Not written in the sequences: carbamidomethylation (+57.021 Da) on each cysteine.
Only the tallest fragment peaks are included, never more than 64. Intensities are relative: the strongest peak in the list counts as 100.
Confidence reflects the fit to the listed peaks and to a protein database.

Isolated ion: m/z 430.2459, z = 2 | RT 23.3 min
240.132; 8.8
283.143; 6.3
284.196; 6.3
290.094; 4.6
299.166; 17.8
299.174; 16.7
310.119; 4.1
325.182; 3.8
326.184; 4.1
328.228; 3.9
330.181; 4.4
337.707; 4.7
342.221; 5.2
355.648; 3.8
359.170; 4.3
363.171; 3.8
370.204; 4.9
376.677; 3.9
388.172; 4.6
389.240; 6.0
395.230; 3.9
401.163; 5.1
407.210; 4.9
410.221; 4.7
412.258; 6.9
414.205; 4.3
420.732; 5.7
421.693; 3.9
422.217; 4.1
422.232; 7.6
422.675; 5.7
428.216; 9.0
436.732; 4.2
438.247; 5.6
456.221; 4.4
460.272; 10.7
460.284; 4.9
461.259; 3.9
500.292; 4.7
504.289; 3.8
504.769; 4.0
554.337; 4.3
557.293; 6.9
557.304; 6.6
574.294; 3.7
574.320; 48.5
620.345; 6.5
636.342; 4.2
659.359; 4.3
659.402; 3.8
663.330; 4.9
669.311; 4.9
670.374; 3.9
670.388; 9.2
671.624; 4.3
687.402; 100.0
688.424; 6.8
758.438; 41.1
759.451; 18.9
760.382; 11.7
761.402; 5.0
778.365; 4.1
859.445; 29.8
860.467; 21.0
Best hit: TAINAIEK, confident
Chemical formula: C37H66N10O13
Explained intensity: 40%
Bond coverage: 5 of 7
Protein match: Ribosome-recycling factor (frr, A0A3M7TGY0)
Organism: Chryseobacterium nematophagum
Precursor neutral mass: 858.477 Da
Marked peaks:
240.132; 8.8 (unknown)
283.143; 6.3 (unknown)
284.196; 6.3 (unknown)
290.094; 4.6 (unknown)
299.166; 17.8 (unknown)
299.174; 16.7 (unknown)
310.119; 4.1 (unknown)
325.182; 3.8 (unknown)
326.184; 4.1 (unknown)
328.228; 3.9 (unknown)
330.181; 4.4 (unknown)
337.707; 4.7 (unknown)
342.221; 5.2 (unknown)
355.648; 3.8 (unknown)
359.170; 4.3 (unknown)
363.171; 3.8 (unknown)
370.204; 4.9 (unknown)
376.677; 3.9 (unknown)
388.172; 4.6 (unknown)
389.240; 6.0 (y3+)
395.230; 3.9 (unknown)
401.163; 5.1 (unknown)
407.210; 4.9 (unknown)
410.221; 4.7 (unknown)
412.258; 6.9 (internal INAI)
414.205; 4.3 (unknown)
420.732; 5.7 (unknown)
421.693; 3.9 (unknown)
422.217; 4.1 (unknown)
422.232; 7.6 (unknown)
422.675; 5.7 (unknown)
428.216; 9.0 (internal NAIE)
436.732; 4.2 (unknown)
438.247; 5.6 (unknown)
456.221; 4.4 (unknown)
460.272; 10.7 (y4+)
460.284; 4.9 (unknown)
461.259; 3.9 (unknown)
500.292; 4.7 (unknown)
504.289; 3.8 (unknown)
504.769; 4.0 (unknown)
554.337; 4.3 (unknown)
557.293; 6.9 (y5-NH3+)
557.304; 6.6 (unknown)
574.294; 3.7 (unknown)
574.320; 48.5 (y5+)
620.345; 6.5 (unknown)
636.342; 4.2 (unknown)
659.359; 4.3 (unknown)
659.402; 3.8 (unknown)
663.330; 4.9 (unknown)
669.311; 4.9 (unknown)
670.374; 3.9 (y6-NH3+)
670.388; 9.2 (unknown)
671.624; 4.3 (unknown)
687.402; 100.0 (y6+)
688.424; 6.8 (unknown)
758.438; 41.1 (y7+)
759.451; 18.9 (unknown)
760.382; 11.7 (unknown)
761.402; 5.0 (unknown)
778.365; 4.1 (unknown)
859.445; 29.8 (unknown)
860.467; 21.0 (unknown)

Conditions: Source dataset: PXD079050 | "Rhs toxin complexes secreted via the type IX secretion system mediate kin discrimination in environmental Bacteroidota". The specimen is from Chryseobacterium nematophagum. Sample details: material: culture supernatant (secreted proteins); time: overnight culture; extract: TCA precipitation. The digesting enzyme was trypsin. MS used: timsTOF HT.